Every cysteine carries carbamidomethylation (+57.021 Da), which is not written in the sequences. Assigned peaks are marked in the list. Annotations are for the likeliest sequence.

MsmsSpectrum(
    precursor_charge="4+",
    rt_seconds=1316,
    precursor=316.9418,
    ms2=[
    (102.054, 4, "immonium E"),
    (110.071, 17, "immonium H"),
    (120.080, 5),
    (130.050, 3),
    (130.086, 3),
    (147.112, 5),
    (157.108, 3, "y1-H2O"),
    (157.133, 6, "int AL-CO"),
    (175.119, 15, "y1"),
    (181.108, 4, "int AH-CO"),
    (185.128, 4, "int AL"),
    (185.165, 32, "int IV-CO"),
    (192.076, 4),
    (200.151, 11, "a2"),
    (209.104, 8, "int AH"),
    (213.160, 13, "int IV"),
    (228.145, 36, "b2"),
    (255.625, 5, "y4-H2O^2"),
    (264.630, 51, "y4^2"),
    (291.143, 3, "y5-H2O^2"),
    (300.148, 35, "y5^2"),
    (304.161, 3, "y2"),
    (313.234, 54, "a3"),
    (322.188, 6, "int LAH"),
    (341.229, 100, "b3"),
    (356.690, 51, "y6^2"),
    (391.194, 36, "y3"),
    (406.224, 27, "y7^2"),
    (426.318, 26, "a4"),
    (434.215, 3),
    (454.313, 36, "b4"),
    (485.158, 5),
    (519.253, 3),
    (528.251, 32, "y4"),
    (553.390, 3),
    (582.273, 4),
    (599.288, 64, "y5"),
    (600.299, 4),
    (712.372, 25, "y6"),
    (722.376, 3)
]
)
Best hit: RALIVLAHSER
Estimated confidence: 0.99
PTMs: none | Molecular formula: C55H97N19O15 | Matched intensity: 94% | Species: Homo sapiens | Neutral mass: 1263.738 Da

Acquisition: The biological material was derived from Homo sapiens. Proteolysis was carried out with trypsin. The experiment used HCD for fragmentation.